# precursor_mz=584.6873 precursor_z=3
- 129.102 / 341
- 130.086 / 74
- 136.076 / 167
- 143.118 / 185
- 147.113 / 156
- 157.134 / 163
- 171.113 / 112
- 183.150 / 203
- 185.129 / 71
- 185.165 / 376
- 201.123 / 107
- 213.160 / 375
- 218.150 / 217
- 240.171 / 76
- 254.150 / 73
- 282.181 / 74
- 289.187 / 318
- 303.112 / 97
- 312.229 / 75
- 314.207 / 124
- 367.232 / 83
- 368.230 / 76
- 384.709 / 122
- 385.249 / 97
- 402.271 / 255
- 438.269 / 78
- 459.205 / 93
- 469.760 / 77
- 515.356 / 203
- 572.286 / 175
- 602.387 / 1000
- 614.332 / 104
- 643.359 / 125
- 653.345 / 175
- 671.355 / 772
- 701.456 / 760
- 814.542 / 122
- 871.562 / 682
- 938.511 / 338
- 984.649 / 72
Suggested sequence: VLVC[Propionamide]GAGPIGLVSLLAAK
Chance of being right: 99%
Modifications: propionamide on C4
Elemental formula: C80H142N20O21S
Calculated mass: 1751.0379 Da
Intensity explained: 85%
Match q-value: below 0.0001
From protein: Sorbitol dehydrogenase (SORD, Q58D31)
Position in protein: 175-192
Stretches of unproven order: V1-L2, C4-A6
Peaks accounted for: y1+ +K 147.113; y2+ +A 218.150; y3+ +A 289.187; y4+ +L 402.271; y5+ +L 515.356; y6+ +S 602.387; y7+ +V 701.456; y8+ +L 814.542; y9+ +G 871.562; y10+ +I 984.649; b2+ +VL 213.160; b3+ +V 312.229; b6+ +C[Propionamide]GA 614.332; b7+ +G 671.355; b10+ +PIG 938.511; y1-H2O+ 129.102; y1-NH3+ 130.086; y2-NH3+ 201.123; y4-NH3+ 385.249; b7-H2O+ 653.345; a2+ 185.165; a7+ 643.359; int. IG-CO 143.118; int. LA-CO 157.134; int. IG 171.113; int. LA 185.129; int. C[Propionamide]GA 303.112; int. SLL 314.207

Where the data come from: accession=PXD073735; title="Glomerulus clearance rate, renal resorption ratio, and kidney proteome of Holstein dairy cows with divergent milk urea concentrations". Source organism: Bos taurus. Sample conditions: strain: German Holstein; material: kidney cortex and medulla; medium: total mixed ration, 15% crude protein. The sample was digested using trypsin. Spectra were acquired on Q Exactive HF.